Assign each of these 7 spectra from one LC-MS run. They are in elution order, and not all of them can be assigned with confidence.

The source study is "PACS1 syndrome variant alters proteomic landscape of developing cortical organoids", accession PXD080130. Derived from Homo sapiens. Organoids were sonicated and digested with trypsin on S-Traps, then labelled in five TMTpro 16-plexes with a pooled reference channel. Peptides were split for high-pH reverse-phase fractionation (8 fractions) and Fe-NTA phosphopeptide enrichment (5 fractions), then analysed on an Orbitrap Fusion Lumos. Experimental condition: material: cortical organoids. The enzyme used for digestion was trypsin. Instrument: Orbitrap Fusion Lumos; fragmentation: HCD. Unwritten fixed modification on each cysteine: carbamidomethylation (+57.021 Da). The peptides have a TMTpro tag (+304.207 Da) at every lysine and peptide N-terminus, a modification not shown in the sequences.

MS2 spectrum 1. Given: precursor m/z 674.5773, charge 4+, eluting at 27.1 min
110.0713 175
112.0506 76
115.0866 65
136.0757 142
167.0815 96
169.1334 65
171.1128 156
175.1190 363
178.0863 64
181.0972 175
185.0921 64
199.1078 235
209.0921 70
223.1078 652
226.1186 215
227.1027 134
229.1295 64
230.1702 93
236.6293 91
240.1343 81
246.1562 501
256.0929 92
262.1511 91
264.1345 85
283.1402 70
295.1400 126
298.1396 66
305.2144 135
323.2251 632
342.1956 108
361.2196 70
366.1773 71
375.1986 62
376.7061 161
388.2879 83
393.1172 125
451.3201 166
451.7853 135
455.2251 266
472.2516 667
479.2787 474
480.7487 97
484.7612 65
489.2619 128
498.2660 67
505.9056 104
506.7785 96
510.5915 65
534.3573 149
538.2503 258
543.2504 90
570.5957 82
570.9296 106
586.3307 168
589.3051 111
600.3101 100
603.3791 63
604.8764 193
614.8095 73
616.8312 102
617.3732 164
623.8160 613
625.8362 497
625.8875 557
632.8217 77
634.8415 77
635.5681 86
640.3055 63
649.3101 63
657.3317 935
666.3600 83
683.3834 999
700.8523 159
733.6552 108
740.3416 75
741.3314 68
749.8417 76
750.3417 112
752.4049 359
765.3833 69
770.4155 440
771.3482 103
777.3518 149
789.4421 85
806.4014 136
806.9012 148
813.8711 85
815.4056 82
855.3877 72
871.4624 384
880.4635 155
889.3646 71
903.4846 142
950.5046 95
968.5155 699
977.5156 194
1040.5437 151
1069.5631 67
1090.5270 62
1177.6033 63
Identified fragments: 175.12 y1; 246.16 y2; 375.20 y3; 472.25 y4; 236.63 y4 2+; 600.31 y5; 657.33 y6; 770.42 y7; 871.46 y8; 968.52 y9; 484.76 y9 2+; 1069.56 y10; 479.28 b2; 789.44 b5; 903.48 b6; 1040.54 b7; 1177.60 b8; 589.31 b8 2+; 749.84 b11 2+; 813.87 b12 2+; 229.13 y2-NH3; 455.23 y4-NH3; 640.31 y6-NH3; 752.40 y7-H2O; 376.71 y7-H2O 2+; 950.50 y9-H2O; 623.82 b9-H3PO4 2+; 700.85 b11-H3PO4 2+; 741.33 b11-NH3 2+; 815.41 b13-H3PO4 2+; 855.39 b13-H2O 2+; 167.08 internal SP-H2O; 171.11 internal LG; 181.10 internal TP-H2O; 185.09 internal SP; 199.11 internal TP; 209.09 internal PE-H2O; 226.12 internal QP; 227.10 internal PE; 283.14 internal PGQ; 298.14 internal PEA; 110.07 imm H; 305.21 whole tag; 750.34 b11 2+ isotope
Peptide candidates:
#1 SSPVNNHHS(ph)PGQTPTLGQPEAR, secure, 99%
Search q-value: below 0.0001

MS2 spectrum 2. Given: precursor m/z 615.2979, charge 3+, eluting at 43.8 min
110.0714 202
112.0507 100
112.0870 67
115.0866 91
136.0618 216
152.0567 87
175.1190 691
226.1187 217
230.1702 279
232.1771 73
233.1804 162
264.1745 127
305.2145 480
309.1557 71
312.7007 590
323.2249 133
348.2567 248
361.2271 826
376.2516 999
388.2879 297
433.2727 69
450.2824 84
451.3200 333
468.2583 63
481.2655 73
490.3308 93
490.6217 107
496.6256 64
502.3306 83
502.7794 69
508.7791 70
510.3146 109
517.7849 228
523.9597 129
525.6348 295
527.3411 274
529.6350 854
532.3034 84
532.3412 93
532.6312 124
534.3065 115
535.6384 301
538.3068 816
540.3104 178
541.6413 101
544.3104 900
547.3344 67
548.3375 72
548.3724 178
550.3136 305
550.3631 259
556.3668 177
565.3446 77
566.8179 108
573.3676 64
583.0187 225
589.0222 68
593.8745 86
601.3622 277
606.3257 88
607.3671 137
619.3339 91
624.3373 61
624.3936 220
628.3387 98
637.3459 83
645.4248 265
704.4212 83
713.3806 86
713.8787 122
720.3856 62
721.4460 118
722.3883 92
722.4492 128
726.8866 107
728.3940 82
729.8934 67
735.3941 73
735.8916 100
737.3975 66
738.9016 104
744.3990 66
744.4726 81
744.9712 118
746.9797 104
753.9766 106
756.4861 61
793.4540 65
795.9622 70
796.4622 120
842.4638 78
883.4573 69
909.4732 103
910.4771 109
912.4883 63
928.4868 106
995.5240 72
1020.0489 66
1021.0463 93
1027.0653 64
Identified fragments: 175.12 y1; 527.34 y4; 264.17 y4 2+; 624.39 y5; 312.70 y5 2+; 721.45 y6; 361.23 y6 2+; 376.25 b1; 601.36 b3; 510.31 y4-NH3; 607.37 y5-NH3; 704.42 y6-NH3; 348.26 a1; 573.37 a3; 450.28 internal PPVR; 547.33 internal PPPVR; 112.09 imm R-NH3; 305.21 whole tag
Peptide candidates:
#1 APQT(ph)SSS(ph)PPPVRR, outside chance, 30%
#2 APQTS(ph)SS(ph)PPPVRR, outside chance, 30%
#3 APQTSS(ph)S(ph)PPPVRR, outside chance, 10%
#4 APQT(ph)S(ph)SSPPPVRR, outside chance, 10%
Too few site-determining ions to place the modification firmly.

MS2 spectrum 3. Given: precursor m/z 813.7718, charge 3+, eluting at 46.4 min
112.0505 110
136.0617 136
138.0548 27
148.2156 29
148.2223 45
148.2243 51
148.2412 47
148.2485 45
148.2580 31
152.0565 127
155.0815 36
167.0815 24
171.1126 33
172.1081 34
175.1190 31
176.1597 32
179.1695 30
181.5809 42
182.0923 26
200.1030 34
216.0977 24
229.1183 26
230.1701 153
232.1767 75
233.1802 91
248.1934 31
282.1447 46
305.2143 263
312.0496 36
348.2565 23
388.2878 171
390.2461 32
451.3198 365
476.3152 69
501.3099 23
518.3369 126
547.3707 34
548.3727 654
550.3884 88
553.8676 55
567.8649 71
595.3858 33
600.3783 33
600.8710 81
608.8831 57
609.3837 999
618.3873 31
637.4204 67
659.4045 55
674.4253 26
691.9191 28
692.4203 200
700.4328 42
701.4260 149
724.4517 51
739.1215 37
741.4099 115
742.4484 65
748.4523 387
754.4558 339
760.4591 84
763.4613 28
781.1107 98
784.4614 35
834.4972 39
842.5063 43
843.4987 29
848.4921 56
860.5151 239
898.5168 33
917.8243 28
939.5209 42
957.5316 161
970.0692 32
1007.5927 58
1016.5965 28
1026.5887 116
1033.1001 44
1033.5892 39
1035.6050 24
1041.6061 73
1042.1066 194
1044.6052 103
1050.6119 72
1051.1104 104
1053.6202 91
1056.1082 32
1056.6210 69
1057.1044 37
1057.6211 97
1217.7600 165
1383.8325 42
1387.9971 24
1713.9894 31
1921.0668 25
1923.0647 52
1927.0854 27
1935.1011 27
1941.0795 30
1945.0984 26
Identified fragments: 451.32 y1; 548.37 y2; 763.46 y4; 860.52 y5; 518.34 b2; 567.86 b5 2+; 659.40 y3-NH3; 842.51 y5-H2O; 1026.59 y7-H3PO4; 501.31 b2-NH3; 1217.76 b6-H3PO4; 609.38 b6-H3PO4 2+; 741.41 b8-H3PO4 2+; 781.11 parent-H3PO4 3+; 305.21 whole tag
Peptide candidates:
#1 GRPSKT(ph)PS(ph)PSQPK, secure, 99%

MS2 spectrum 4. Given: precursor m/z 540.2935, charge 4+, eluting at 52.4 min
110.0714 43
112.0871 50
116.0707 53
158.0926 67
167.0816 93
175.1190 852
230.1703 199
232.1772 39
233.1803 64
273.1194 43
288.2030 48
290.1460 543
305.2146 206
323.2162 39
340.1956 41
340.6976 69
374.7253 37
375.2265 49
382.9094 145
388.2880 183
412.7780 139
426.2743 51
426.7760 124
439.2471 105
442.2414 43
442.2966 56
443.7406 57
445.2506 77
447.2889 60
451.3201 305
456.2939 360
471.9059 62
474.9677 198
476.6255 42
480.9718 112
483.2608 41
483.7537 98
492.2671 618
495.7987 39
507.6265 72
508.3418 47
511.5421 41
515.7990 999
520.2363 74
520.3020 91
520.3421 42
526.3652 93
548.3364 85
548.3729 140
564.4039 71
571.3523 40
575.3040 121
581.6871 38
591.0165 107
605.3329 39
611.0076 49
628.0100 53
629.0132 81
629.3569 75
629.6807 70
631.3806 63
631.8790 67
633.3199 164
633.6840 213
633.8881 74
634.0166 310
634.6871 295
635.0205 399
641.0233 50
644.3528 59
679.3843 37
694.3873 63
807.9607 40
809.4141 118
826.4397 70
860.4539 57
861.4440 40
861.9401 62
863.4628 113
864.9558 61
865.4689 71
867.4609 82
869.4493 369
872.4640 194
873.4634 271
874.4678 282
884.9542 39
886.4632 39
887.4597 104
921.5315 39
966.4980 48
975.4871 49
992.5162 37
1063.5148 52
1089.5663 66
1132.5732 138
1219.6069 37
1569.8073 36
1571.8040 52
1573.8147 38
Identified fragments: 175.12 y1; 290.15 y2; 520.24 y4; 633.32 y5; 443.74 y7 2+; 492.27 y8 2+; 412.78 b2 2+; 456.29 b3 2+; 992.52 b12 2+; 158.09 y1-NH3; 273.12 y2-NH3; 869.45 y7-NH3; 966.50 y8-NH3; 483.26 y8-H2O 2+; 483.75 y8-NH3 2+; 575.30 y10-H3PO4 2+; 447.29 b3-H2O 2+; 515.80 parent-H3PO4 4+; 694.39 internal PPRLTE; 112.09 imm R-NH3; 305.21 whole tag
Peptide candidates:
#1 SKSPS(ph)PPRLTEDR, probable, 95%

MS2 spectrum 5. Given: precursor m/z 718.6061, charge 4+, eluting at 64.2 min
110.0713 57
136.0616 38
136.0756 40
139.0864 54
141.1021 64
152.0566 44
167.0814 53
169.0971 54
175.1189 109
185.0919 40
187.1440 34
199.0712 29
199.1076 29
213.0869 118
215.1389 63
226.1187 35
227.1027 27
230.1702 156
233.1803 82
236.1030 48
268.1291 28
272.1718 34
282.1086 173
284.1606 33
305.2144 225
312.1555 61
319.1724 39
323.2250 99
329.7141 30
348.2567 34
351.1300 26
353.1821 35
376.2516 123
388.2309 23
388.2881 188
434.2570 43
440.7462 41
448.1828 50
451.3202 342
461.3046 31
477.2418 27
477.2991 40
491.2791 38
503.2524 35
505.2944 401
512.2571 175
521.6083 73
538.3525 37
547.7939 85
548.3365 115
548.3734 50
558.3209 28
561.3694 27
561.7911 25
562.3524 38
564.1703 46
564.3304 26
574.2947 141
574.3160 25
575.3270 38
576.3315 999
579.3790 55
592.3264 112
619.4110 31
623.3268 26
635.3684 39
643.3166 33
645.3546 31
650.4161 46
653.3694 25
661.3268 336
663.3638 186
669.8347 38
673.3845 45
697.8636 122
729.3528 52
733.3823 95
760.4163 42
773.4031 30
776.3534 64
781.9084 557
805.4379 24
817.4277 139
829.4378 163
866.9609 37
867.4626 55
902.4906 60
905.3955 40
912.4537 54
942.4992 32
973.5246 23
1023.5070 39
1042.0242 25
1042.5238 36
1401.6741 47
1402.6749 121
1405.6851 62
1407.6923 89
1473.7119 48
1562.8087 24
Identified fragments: 175.12 y1; 319.17 y3; 477.24 y5; 574.29 y6; 661.33 y7; 776.35 y8; 905.40 y9; 697.86 y11 2+; 733.38 y12 2+; 1562.81 y13; 781.91 y13 2+; 521.61 y13 3+; 817.43 y14 2+; 866.96 y15 2+; 376.25 b1; 505.29 b2; 576.33 b3; 673.38 b4; 760.42 b5; 643.32 y7-H2O; 558.32 b3-H2O; 829.44 b6-H3PO4; 348.26 a1; 477.30 a2; 548.34 a3; 141.10 internal AP-CO; 167.08 internal PS-H2O; 169.10 internal AP; 185.09 internal PS; 213.09 internal PD; 226.12 internal PAG; 312.16 internal PDV; 561.37 internal AGK; 562.35 internal KE; 564.17 internal PSS(ph)PD; 902.49 internal PAGKED; 305.21 whole tag; 867.46 y15 2+ isotope
Peptide candidates:
#1 AEAPSS(ph)PDVAPAGKEDSPSASGR, secure, 98%
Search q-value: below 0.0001

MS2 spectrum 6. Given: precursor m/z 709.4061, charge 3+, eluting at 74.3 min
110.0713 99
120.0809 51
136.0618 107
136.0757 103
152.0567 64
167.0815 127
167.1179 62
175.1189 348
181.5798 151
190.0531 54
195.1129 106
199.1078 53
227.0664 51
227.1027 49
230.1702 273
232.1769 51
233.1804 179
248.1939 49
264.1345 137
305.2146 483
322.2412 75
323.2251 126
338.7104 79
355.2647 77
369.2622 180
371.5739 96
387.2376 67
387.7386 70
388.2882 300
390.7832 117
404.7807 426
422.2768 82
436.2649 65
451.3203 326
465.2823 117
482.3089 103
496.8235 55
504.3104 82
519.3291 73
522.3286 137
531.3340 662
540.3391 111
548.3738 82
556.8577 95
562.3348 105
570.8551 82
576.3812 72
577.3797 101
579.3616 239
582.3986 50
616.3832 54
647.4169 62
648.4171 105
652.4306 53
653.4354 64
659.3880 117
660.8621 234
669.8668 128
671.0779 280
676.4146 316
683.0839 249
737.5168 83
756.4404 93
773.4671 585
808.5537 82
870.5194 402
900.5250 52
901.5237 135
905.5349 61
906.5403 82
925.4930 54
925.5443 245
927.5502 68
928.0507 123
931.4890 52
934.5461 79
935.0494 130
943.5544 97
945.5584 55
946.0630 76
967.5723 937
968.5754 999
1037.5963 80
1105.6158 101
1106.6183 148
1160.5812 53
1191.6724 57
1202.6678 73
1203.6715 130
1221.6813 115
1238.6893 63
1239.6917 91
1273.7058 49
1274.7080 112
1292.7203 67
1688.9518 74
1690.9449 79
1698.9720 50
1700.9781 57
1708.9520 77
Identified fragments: 175.12 y1; 482.31 y4; 579.36 y5; 676.41 y6; 338.71 y6 2+; 773.47 y7; 387.24 y7 2+; 870.52 y8; 967.57 y9; 737.52 b1; 369.26 b1 2+; 808.55 b2; 404.78 b2 2+; 496.82 b4 2+; 465.28 y4-NH3; 562.33 y5-NH3; 659.39 y6-NH3; 756.44 y7-NH3; 531.33 b5-H3PO4 2+; 1238.69 b6-H2O; 305.21 whole tag; 968.58 y9 isotope; 1239.69 b6-H2O isotope
Peptide candidates:
#1 KAPSS(ph)PPPPPPPLR, secure, 98%
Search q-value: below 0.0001

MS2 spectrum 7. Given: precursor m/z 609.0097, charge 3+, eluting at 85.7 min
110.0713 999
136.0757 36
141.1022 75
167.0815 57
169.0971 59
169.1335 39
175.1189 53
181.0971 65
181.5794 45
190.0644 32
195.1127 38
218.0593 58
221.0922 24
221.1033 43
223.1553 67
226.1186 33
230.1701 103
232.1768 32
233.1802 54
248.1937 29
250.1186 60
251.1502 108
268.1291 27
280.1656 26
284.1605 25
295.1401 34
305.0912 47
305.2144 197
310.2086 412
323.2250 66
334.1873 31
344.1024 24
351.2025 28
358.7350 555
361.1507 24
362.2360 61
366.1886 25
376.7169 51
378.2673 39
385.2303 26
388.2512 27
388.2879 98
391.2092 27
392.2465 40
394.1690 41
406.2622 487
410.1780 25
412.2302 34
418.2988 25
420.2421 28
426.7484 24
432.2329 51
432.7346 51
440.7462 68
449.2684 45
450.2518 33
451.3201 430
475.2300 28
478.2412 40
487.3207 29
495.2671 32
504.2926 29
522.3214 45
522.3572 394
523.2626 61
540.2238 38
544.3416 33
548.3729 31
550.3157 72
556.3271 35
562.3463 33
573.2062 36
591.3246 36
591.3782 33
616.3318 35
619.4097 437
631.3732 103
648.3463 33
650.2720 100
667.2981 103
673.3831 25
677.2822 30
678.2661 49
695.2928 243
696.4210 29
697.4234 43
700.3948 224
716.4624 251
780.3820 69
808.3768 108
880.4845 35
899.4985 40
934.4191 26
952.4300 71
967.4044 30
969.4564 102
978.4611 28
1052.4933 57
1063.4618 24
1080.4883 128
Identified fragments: 451.32 y1; 522.36 y2; 619.41 y3; 310.21 y3 2+; 716.46 y4; 358.74 y4 2+; 406.26 b1; 631.37 b3; 700.39 b4-H3PO4; 978.46 b6-H2O; 378.27 a1; 305.21 whole tag
Peptide candidates:
#1 TPQS(ph)PTLPPAK, probable, 95%
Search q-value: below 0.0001